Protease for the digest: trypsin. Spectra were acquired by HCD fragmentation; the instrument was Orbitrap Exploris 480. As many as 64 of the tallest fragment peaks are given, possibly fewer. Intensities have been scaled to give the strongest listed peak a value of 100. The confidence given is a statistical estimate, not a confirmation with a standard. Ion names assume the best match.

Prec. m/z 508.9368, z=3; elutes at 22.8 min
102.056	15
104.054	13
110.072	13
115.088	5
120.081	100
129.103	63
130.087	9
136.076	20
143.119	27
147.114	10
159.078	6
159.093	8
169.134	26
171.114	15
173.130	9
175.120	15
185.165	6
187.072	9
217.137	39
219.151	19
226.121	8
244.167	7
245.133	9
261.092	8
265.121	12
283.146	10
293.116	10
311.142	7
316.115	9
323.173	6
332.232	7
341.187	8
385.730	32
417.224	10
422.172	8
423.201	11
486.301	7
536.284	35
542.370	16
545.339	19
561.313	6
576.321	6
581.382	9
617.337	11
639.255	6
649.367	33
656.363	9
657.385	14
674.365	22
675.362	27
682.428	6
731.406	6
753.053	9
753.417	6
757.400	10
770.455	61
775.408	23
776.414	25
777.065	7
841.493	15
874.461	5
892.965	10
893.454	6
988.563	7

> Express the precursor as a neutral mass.
1523.789 Da, i.e. (m/z − 1.00728) × 3.

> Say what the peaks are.
102.06 Imm-E
104.05 Imm-M
120.08 Imm-F
129.10 y1-H2O
130.09 y1-NH3
136.08 Imm-Y
147.11 y1
217.14 a2
245.13 b2
332.23 y3
385.73 y8++
545.34 y6
576.32 y11++
770.46 y8
841.49 y9
988.56 y10

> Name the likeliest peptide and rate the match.
IMEYFAPQGGVKGK
Confidence: very strong
Another precursor seems to contribute: HADVLLVTGTVNQR [z=3] - y1 175.12, y3 417.22, b4 423.20, b5 536.28, y5 617.34, b6 649.37, y6 674.37, y7 775.41